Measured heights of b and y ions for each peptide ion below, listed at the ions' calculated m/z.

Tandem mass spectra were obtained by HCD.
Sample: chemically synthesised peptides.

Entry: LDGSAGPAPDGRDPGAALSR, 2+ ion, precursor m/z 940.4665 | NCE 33
<peaks>
(175.119,8.94) "y1"
(262.151,1.16) "y2"
(286.140,0.97) "b3"
(375.235,1.06) "y3"
(446.272,1.31) "y4"
(500.270,31.93) "y10++"
(606.310,3.00) "y12++"
(669.320,2.33) "b8"
(671.383,100.00) "y7"
(690.355,2.29) "y14++"
(718.866,1.52) "y15++"
(754.384,1.37) "y16++"
(786.410,1.77) "y8"
(826.411,55.47) "y18++"
(881.400,3.71) "b10"
(999.533,7.29) "y10"
(1094.522,1.41) "b12"
(1209.549,40.87) "b13"
</peaks>

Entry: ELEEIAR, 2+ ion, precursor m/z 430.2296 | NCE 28
<peaks>
(175.119,21.33) "y1"
(243.134,12.13) "b2"
(246.156,74.07) "y2"
(309.166,1.83) "y5++"
(359.240,54.69) "y3"
(365.708,2.52) "y6++"
(372.177,2.88) "b3"
(488.283,75.78) "y4"
(617.325,100.00) "y5"
(730.409,4.51) "y6"
</peaks>

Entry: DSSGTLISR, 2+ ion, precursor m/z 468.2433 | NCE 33
<peaks>
(175.119,60.55) "y1"
(203.066,21.37) "b2"
(262.151,32.59) "y2"
(375.235,46.80) "y3"
(488.319,47.66) "y4"
(589.367,35.50) "y5"
(646.388,77.59) "y6"
(733.420,100.00) "y7"
(820.452,8.13) "y8"
</peaks>

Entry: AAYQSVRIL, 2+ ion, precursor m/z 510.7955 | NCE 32
<peaks>
(132.102,9.39) "y1"
(143.081,10.13) "b2"
(245.186,2.21) "y2"
(306.145,4.72) "b3"
(358.227,1.75) "y6++"
(388.706,1.97) "b7++"
(401.287,9.26) "y3"
(434.203,1.06) "b4"
(439.758,3.07) "y7++"
(500.355,13.11) "y4"
(587.388,100.00) "y5"
(715.446,64.36) "y6"
(776.405,4.68) "b7"
(878.509,33.50) "y7"
(949.547,6.37) "y8"
</peaks>

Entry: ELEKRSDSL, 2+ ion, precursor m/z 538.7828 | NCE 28
<peaks>
(132.102,8.67) "y1"
(219.134,27.54) "y2"
(243.134,31.74) "b2"
(334.161,2.93) "y3"
(353.198,21.61) "y6++"
(372.177,7.44) "b3"
(417.719,37.67) "y7++"
(429.719,62.70) "b7++"
(473.235,77.15) "b8++"
(474.261,68.95) "y8++"
(577.294,29.81) "y5"
(656.373,5.79) "b5"
(705.389,58.59) "y6"
(743.405,3.20) "b6"
(834.432,100.00) "y7"
(858.432,13.15) "b7"
(945.464,8.28) "b8"
(947.516,3.86) "y8"
</peaks>

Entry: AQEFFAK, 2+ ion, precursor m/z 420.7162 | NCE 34
<peaks>
(147.113,60.01) "y1"
(200.103,49.63) "b2"
(218.150,100.00) "y2"
(256.647,2.52) "y4++"
(329.146,7.11) "b3"
(365.218,70.95) "y3"
(512.287,40.67) "y4"
(641.329,55.42) "y5"
(769.388,4.64) "y6"
</peaks>

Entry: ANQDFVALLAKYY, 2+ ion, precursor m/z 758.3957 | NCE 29
<peaks>
(182.081,27.29) "y1"
(186.087,50.88) "b2"
(314.146,29.66) "b3"
(345.145,100.00) "y2"
(429.173,36.89) "b4"
(473.239,82.42) "y3"
(544.277,68.90) "y4"
(576.241,21.52) "b5"
(657.361,46.41) "y5"
(665.856,2.51) "y11++"
(667.859,0.84) "b12++"
(675.310,16.74) "b6"
(722.877,0.66) "y12++"
(746.347,10.61) "b7"
(770.445,25.78) "y6"
(841.482,49.15) "y7"
(859.431,14.92) "b8"
(940.550,23.94) "y8"
(972.515,9.84) "b9"
(1043.552,8.10) "b10"
(1087.619,15.94) "y9"
(1171.647,1.07) "b11"
(1202.646,20.31) "y10"
(1330.704,9.27) "y11"
(1334.710,4.54) "b12"
(1444.747,0.46) "y12"
</peaks>

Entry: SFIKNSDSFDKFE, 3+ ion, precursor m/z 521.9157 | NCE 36
<peaks>
(148.060,33.45) "y1"
(235.108,100.00) "b2"
(295.129,64.40) "y2"
(343.163,6.42) "y5++"
(348.192,8.66) "b3"
(386.679,1.15) "y6++"
(423.224,50.54) "y3"
(476.287,2.64) "b4"
(538.251,88.57) "y4"
(590.330,10.79) "b5"
(608.778,14.09) "y10++"
(665.320,4.70) "y11++"
(677.362,5.03) "b6"
(685.319,17.19) "y5"
(772.351,14.97) "y6"
(792.389,12.11) "b7"
(879.421,3.45) "b8"
(887.378,5.44) "y7"
(974.410,5.61) "y8"
(1088.453,14.01) "y9"
(1216.548,2.14) "y10"
</peaks>

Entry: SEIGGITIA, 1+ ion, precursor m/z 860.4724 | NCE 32
<peaks>
(203.139,15.48) "y2"
(217.082,75.63) "b2"
(304.187,11.77) "y3"
(330.166,48.58) "b3"
(387.187,26.20) "b4"
(417.271,2.10) "y4"
(444.209,100.00) "b5"
(531.314,1.08) "y6"
(557.293,29.22) "b6"
(644.398,2.66) "y7"
(658.341,32.35) "b7"
(771.425,4.82) "b8"
</peaks>

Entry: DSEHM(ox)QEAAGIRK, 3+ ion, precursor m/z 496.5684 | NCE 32
<peaks>
(147.113,1.77) "y1"
(203.066,11.24) "b2"
(208.653,0.71) "y3++"
(237.163,8.45) "y4++"
(272.682,21.31) "y5++"
(303.214,3.30) "y2"
(308.200,14.84) "y6++"
(308.605,1.45) "b5++"
(372.634,8.81) "b6++"
(372.722,2.19) "y7++"
(436.751,1.25) "y8++"
(437.156,26.56) "b7++"
(469.168,5.93) "b4"
(472.674,8.04) "b8++"
(473.319,71.78) "y4"
(508.193,1.27) "b9++"
(510.269,5.73) "y9++"
(544.357,100.00) "y5"
(578.798,13.18) "y10++"
(615.394,61.18) "y6"
(616.203,8.62) "b5"
(643.320,7.07) "y11++"
(686.836,2.94) "y12++"
(744.262,19.36) "b6"
(744.436,11.35) "y7"
(872.495,2.42) "y8"
(873.304,18.25) "b7"
(944.341,8.07) "b8"
(1015.379,0.68) "b9"
(1019.530,1.89) "y9"
(1072.400,0.89) "b10"
</peaks>

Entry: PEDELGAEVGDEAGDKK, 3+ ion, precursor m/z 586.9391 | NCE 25
<peaks>
(147.113,10.16) "y1"
(227.103,32.20) "b2"
(259.650,3.11) "y5++"
(275.208,41.50) "y2"
(324.172,8.42) "y6++"
(342.130,15.03) "b3"
(381.685,4.99) "y7++"
(410.196,26.90) "y8++"
(447.256,10.36) "y4"
(459.730,48.56) "y9++"
(471.172,16.41) "b4"
(518.293,16.65) "y5"
(524.251,10.02) "y10++"
(559.770,3.14) "y11++"
(584.256,25.54) "b5"
(588.281,27.32) "y12++"
(641.278,22.42) "b6"
(644.823,17.02) "y13++"
(647.336,12.30) "y6"
(709.344,13.93) "y14++"
(712.315,35.82) "b7"
(762.363,18.33) "y7"
(766.857,86.52) "y15++"
(819.384,100.00) "y8"
(831.379,44.24) "y16++"
(841.357,78.27) "b8"
(918.453,20.84) "y9"
(940.426,8.11) "b9"
(1047.495,7.75) "y10"
(1112.474,6.04) "b11"
(1175.554,3.03) "y12"
</peaks>